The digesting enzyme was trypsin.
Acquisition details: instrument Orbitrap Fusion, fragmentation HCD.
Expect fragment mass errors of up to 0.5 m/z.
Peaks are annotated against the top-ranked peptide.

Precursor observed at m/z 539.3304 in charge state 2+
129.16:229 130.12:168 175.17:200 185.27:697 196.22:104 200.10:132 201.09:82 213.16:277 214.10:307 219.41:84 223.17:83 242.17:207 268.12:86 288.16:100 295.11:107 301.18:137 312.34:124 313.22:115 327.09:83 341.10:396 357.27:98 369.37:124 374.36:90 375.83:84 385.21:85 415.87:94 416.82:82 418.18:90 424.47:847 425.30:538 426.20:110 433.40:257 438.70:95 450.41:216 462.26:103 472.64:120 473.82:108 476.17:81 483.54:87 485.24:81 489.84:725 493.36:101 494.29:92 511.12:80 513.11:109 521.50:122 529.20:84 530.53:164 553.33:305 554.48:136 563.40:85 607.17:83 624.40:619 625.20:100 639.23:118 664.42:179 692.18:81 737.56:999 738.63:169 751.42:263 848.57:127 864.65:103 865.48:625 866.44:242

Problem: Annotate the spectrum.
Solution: 175.17 y1 +R; 288.16 y2 +L; 425.30 y3 +H; 553.33 y4 +Q; 624.40 y5 +A; 737.56 y6 +I; 369.37 y6++; 865.48 y7 +Q; 433.40 y7++; 489.84 y8++ +L; 213.16 b2 +VL; 341.10 b3 +Q; 185.27 a2; 530.53 p-H2O++; 426.20 y3 13C; 554.48 y4 13C; 738.63 y6 13C; 866.44 y7 13C

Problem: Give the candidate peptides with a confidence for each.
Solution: VLQIAQHLR
Confidence: 0.99